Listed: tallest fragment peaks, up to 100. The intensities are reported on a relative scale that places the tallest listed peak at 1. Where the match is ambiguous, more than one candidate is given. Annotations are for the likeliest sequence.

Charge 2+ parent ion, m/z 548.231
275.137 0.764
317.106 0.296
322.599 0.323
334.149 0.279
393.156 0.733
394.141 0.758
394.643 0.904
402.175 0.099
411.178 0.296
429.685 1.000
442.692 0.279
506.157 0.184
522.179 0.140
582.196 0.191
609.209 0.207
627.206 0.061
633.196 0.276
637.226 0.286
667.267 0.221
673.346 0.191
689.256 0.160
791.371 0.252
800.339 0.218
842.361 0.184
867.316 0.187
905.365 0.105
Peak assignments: no ion series assigned
Ranking: no confident match

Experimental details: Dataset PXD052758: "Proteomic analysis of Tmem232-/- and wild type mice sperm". Species: Mus musculus. Experimental condition: material: sperm from caudal epididymis; time: 8 weeks old; multiplexed genotypes: Tmem232 knockout and wild type. Proteolysis was carried out with trypsin. The instrument was timsTOF Pro. Note that fragments of known charge are reported as if singly charged.